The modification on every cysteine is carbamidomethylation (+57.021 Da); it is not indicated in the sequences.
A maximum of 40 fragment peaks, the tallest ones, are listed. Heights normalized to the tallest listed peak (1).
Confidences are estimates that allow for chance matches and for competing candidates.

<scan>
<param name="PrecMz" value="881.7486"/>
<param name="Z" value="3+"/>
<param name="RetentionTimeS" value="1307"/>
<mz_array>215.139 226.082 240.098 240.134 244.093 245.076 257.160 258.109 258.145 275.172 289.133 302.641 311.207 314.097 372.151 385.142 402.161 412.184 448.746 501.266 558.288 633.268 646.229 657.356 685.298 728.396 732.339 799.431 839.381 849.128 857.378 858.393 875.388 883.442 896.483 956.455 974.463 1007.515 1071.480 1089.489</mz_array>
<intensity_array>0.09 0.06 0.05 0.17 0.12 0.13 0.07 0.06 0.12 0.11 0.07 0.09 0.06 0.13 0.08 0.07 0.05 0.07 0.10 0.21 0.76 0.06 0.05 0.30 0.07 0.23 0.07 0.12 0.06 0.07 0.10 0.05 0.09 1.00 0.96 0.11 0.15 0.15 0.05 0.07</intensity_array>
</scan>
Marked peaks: 215.139 [a2] | 226.082 [internal NE-H2O] | 240.098 [internal EQ-H2O] | 240.134 [internal PAA] | 244.093 [internal NE] | 245.076 [internal DE] | 257.160 [y2-H2O] | 258.109 [internal EQ] | 258.145 [y2-NH3] | 275.172 [y2] | 289.133 [internal CK] | 372.151 [internal NEQ] | 402.161 [internal ESAN] | 412.184 [internal GPEQ] | 448.746 [y9++] | 501.266 [y4] | 558.288 [y5] | 657.356 [y6] | 685.298 [b6-H2O] | 728.396 [y7] | 799.431 [y8] | 857.378 [b8-H2O] | 875.388 [b8] | 896.483 [y9] | 956.455 [b9-H2O] | 974.463 [b9] | 1007.515 [y10-NH3] | 1071.480 [b10-H2O] | 1089.489 [b10]
Possible identities:
1. ELCKGDTAVDESANEQPAAVGPEQK: 90%
Molecular formula: C108H175N31O44S; Precursor mass error: +4.2 ppm; Intensity explained: 73%; Bond coverage: 10 of 24; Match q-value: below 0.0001; Protein match: Expressed conserved protein (A0A068Y743); Protein positions: 190-214; Order taken from the database: E1-A8, E11-Q16, P22-E23, Q24-K25

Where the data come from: The sample was taken from Echinococcus multilocularis. Protease: trypsin. Frag. method: HCD.